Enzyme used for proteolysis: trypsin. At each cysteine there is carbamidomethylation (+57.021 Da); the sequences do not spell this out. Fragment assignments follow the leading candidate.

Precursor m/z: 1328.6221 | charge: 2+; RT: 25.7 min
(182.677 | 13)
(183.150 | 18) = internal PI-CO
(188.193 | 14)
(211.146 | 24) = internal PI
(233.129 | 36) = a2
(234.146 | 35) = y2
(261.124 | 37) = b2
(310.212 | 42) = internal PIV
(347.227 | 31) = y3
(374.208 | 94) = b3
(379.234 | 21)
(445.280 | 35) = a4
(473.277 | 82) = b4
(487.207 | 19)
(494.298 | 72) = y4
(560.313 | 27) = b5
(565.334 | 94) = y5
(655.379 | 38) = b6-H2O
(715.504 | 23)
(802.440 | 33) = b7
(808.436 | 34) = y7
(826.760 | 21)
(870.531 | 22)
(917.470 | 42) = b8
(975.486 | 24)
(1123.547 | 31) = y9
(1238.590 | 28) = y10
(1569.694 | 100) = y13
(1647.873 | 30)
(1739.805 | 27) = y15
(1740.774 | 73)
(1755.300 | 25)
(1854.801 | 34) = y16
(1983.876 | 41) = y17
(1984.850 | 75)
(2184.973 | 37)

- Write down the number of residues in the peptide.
  Number of residues: 23.

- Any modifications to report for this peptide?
  Negative.

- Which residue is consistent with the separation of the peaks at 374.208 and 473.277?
  That is a gap of 99.069, so it matches valine (V) (residue mass 99.068).

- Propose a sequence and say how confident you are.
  {"YPIVSIEDGLSEDDWEGWAFLSK": 0.99}

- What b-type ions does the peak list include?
  b2, b3, b4, b5, b7 and b8.

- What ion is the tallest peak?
  It is y13 at m/z 1569.694: the last 13 residues (SEDDWEGWAFLSK), charge 1+.